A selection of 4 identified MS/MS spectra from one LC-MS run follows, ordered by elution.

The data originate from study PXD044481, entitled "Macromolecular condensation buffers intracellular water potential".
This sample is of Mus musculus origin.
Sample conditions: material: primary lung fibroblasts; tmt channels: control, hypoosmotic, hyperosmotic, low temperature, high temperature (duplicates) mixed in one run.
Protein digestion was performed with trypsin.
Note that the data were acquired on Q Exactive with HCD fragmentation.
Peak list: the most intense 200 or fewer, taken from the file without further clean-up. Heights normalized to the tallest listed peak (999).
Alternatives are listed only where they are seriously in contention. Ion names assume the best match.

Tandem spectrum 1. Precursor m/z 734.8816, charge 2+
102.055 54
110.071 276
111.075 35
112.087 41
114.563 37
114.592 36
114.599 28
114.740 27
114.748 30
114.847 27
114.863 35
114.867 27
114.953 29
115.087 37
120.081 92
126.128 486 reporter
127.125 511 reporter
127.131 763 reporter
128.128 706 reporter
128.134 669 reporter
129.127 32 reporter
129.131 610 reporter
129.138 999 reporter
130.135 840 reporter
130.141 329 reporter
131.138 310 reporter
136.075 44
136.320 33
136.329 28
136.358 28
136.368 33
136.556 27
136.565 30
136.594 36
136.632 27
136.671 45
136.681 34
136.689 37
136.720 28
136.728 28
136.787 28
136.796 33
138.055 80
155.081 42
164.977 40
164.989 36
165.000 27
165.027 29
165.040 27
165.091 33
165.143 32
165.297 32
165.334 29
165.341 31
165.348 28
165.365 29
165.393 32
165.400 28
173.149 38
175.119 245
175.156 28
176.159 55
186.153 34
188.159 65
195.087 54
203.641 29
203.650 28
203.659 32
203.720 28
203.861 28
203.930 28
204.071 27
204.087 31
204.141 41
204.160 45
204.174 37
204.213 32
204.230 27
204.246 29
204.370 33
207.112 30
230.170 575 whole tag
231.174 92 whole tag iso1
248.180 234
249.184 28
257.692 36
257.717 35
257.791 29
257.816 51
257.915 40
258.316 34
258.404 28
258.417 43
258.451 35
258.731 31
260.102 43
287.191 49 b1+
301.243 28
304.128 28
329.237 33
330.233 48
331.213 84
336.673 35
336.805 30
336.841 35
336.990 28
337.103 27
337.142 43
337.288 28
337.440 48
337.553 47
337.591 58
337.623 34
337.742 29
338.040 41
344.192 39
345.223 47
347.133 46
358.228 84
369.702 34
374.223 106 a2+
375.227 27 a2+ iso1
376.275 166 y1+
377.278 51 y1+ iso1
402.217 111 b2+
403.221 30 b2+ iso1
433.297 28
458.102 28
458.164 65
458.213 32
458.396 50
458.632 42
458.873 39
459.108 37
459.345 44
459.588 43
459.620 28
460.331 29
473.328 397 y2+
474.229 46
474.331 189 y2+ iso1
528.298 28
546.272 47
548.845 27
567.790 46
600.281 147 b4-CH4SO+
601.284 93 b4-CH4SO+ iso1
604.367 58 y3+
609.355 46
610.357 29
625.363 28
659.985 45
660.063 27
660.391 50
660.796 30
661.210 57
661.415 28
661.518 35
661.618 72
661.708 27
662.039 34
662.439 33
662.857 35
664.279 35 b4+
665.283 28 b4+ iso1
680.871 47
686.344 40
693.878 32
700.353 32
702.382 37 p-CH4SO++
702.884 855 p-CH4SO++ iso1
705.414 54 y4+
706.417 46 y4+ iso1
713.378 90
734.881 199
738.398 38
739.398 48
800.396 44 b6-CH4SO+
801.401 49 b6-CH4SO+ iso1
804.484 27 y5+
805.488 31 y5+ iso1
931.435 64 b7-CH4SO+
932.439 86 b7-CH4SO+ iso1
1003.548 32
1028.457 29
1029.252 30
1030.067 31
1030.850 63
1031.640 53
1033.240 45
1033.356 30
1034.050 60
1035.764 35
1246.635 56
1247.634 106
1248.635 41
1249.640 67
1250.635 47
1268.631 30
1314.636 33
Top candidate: [TMT6plex]-GDM[Oxidation]DVTMPK[TMT6plex] via the M+1 peak
Assignment confidence: 90%
Not ruled out: nothing close

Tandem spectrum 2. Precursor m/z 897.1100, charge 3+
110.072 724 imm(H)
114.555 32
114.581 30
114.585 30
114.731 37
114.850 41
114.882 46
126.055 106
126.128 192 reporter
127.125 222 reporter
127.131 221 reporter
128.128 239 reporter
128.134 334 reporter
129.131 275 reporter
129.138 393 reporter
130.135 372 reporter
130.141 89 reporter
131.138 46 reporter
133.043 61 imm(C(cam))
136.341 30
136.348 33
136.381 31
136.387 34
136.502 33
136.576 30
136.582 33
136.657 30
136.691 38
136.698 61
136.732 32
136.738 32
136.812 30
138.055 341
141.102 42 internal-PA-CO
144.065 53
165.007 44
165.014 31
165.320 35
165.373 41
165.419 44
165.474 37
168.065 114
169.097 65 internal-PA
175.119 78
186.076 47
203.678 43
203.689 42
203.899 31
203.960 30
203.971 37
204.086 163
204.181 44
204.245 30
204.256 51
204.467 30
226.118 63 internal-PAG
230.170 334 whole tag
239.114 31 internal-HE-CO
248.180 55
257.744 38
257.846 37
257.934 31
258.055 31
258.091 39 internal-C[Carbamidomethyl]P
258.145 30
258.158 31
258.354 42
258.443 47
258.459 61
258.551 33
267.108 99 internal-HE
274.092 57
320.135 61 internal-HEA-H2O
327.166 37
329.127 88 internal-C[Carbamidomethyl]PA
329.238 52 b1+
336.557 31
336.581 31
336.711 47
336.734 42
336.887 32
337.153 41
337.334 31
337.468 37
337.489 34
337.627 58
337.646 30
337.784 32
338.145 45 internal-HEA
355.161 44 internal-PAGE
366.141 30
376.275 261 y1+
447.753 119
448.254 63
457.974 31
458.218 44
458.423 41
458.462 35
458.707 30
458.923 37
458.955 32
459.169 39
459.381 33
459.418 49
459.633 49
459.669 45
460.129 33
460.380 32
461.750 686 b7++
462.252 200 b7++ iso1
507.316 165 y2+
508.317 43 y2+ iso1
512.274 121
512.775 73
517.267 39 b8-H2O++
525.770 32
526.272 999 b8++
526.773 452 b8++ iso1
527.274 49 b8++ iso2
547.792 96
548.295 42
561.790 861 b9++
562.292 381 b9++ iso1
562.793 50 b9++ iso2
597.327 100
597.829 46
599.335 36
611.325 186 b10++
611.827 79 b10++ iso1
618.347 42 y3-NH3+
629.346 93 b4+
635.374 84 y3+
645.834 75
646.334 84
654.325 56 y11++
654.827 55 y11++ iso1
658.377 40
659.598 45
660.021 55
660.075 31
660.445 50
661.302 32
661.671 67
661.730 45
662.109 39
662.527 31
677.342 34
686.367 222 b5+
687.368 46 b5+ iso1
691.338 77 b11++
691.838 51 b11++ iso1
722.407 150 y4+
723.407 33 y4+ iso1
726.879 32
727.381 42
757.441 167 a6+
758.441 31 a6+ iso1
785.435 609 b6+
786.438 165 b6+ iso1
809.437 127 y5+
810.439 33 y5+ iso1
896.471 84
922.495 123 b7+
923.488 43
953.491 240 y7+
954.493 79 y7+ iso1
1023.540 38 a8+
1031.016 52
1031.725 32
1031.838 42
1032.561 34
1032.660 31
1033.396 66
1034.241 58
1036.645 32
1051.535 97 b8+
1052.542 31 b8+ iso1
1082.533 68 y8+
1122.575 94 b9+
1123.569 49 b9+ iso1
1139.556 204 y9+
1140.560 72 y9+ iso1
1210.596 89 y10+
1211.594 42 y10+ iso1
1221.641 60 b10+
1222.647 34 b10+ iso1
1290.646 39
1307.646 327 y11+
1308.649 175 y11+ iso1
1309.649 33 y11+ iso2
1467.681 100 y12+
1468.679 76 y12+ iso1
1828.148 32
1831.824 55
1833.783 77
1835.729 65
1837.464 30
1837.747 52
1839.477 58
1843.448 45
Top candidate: [TMT6plex]-VNGEGVHEAVC[Carbamidomethyl]PAGEGSSSQMK[TMT6plex] via the M+1 peak
Assignment confidence: 99%
Not ruled out: nothing close

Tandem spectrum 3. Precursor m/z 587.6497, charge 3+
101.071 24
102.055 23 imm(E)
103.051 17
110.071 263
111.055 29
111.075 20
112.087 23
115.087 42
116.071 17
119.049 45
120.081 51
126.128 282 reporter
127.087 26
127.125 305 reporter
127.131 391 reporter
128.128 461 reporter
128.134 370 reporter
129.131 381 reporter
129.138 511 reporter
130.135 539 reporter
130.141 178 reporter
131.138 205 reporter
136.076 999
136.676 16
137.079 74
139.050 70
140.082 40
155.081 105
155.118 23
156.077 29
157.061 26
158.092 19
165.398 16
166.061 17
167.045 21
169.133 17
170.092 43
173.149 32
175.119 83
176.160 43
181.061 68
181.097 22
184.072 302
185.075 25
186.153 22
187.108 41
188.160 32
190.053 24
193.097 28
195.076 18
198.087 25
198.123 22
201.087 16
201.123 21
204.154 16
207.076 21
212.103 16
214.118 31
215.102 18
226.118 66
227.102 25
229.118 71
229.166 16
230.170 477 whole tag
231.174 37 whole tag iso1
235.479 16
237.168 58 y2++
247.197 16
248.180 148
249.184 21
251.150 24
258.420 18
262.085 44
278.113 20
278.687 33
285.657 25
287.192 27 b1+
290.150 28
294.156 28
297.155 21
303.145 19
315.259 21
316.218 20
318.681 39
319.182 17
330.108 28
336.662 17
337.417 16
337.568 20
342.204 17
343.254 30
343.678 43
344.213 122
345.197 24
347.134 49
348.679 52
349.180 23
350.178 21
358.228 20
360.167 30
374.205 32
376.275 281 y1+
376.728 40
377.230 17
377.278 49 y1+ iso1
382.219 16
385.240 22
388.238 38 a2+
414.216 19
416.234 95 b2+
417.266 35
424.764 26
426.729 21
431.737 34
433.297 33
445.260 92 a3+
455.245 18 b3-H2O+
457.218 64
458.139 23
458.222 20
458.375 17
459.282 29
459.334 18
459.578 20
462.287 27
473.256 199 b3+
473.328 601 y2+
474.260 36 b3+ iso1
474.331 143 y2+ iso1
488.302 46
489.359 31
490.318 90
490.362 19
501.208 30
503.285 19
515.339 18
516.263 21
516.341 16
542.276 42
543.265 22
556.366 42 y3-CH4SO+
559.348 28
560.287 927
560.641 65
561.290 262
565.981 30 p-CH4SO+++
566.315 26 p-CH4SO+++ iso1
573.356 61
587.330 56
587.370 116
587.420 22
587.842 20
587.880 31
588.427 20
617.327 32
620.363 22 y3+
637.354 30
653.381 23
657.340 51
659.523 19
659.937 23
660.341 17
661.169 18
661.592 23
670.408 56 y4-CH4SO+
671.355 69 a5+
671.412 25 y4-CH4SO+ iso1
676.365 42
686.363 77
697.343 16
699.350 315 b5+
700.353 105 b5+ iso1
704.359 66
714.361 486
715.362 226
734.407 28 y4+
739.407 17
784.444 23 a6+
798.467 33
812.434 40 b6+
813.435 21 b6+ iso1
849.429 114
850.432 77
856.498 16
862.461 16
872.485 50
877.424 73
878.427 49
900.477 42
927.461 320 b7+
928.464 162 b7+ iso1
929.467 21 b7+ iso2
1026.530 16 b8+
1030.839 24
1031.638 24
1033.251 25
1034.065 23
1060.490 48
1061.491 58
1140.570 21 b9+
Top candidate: [TMT6plex]-GEGPELDVNM[Oxidation]PK[TMT6plex] via the M+1 peak
Assignment confidence: 99%
Not ruled out: nothing close

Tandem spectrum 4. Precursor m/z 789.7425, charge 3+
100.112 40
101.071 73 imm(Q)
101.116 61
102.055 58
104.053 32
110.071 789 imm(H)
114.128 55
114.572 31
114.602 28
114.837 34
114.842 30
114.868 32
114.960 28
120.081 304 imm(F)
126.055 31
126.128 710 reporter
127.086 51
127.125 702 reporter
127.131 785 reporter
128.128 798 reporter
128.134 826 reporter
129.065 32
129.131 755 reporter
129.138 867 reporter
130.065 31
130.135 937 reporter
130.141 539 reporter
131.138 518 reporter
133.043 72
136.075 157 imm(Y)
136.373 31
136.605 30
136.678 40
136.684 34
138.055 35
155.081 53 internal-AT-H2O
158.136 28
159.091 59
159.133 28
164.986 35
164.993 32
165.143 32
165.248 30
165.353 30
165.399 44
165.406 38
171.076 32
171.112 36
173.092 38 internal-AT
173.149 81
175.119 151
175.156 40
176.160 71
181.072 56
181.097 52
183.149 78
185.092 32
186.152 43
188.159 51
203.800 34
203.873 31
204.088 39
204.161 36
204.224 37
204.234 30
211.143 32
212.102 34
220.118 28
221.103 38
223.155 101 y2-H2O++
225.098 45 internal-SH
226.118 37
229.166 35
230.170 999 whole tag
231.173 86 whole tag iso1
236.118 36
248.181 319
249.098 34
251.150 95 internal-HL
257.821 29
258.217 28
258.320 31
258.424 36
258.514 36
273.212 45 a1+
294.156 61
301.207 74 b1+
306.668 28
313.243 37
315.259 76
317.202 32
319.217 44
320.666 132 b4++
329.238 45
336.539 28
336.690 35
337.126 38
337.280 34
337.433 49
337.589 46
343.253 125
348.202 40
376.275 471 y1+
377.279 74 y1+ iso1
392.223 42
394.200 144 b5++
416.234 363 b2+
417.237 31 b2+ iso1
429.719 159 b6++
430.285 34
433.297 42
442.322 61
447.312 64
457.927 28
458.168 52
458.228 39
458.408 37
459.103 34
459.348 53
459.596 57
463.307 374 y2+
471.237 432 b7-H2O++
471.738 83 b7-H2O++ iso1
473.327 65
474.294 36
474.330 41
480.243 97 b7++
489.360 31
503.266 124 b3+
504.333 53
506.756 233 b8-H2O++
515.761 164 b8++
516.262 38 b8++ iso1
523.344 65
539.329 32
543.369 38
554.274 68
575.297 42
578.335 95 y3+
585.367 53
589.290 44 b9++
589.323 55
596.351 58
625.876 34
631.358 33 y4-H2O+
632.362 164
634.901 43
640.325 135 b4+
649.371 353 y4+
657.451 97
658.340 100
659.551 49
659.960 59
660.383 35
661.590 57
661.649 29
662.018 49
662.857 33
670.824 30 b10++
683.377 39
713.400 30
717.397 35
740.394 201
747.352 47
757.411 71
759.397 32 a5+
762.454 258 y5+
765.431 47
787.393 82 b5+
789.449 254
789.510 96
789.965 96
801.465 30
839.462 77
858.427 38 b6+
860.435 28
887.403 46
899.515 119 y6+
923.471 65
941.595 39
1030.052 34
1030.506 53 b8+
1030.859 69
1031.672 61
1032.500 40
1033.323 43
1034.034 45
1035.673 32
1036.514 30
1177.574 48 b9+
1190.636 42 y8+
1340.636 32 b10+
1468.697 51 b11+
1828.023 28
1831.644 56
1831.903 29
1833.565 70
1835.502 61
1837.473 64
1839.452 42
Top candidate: [TMT6plex]-AN[Deamidated]SHFATAFYQHLADSK[TMT6plex]
Assignment confidence: 99%
Not ruled out: nothing close